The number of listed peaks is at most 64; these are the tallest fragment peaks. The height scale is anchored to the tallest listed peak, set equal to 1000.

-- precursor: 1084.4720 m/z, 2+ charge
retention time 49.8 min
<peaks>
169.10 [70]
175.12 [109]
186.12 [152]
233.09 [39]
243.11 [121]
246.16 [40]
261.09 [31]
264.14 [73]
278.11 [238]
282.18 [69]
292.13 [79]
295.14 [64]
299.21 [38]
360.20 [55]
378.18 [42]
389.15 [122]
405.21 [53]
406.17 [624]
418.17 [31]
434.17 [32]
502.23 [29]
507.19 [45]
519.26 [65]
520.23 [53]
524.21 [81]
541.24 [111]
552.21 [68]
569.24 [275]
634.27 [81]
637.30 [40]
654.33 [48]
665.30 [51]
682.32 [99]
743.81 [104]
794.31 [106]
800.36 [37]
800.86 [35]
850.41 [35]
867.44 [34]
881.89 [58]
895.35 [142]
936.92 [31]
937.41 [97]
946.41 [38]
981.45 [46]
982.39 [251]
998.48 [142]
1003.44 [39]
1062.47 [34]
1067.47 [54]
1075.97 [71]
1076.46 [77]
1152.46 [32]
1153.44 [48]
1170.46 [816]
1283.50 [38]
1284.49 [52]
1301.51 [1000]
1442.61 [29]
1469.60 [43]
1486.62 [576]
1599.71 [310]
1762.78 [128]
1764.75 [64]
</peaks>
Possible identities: {"YNQYLK[Carbamidomethyl]MSTSTC[Carbamidomethyl]NC[Carbamidomethyl]NAR": "strong"}
Chemical formula: C87H138N28O31S3 | Backbone bonds with an ion: 14 of 16 | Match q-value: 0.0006 | Observed mass: 2166.929 Da | Order not shown by the fragments: Y1-N2, S8-T9
Ions assigned: {"y(1) +R": 175.12, "y(2) +A": 246.16, "y(3) +N": 360.20, "y(4) +C[Carbamidomethyl]": 520.23, "y(5) +N": 634.27, "y(6) +C[Carbamidomethyl]": 794.31, "y(7) +T": 895.35, "y(8) +S": 982.39, "y(10) +ST": 1170.46, "y(11) +M": 1301.51, "y(12) +K[Carbamidomethyl]": 1486.62, "y(12)²⁺": 743.81, "y(13) +L": 1599.71, "y(13)²⁺": 800.36, "y(14) +Y": 1762.78, "y(14)²⁺": 881.89, "b(2) +YN": 278.11, "b(3) +Q": 406.17, "b(4) +Y": 569.24, "b(5) +L": 682.32, "b(6) +K[Carbamidomethyl]": 867.44, "b(7) +M": 998.48, "b(10)²⁺ +STS": 637.30, "y(10)-H2O": 1152.46, "y(10)-NH3": 1153.44, "y(11)-H2O": 1283.50, "y(11)-NH3": 1284.49, "y(12)-NH3": 1469.60, "y(15)-H2O²⁺": 936.92, "y(15)-NH3²⁺": 937.41, "b(2)-NH3": 261.09, "b(3)-NH3": 389.15, "b(4)-NH3": 552.21, "b(5)-NH3": 665.30, "b(6)-NH3": 850.41, "b(7)-NH3": 981.45, "a(3)": 378.18, "a(4)": 541.24, "a(5)": 654.33, "prec-NH3²⁺": 1075.97, "NQ internal": 243.11, "QY-CO internal": 264.14, "QY internal": 292.13, "LK[Carbamidomethyl] internal": 299.21, "QYL internal": 405.21, "NQYL internal": 519.26}

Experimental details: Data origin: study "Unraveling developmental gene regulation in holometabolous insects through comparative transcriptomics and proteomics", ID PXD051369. Organism(s): Bombyx mori. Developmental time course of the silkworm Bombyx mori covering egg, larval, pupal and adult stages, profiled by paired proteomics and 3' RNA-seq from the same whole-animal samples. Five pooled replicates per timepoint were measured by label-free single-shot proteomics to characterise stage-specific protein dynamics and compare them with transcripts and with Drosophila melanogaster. Sample details: material: whole animal; time: egg, freshly laid (white); stage: egg. The proteins had been digested by trypsin. Instrument used: Orbitrap Exploris 480. Fragmentation used: HCD.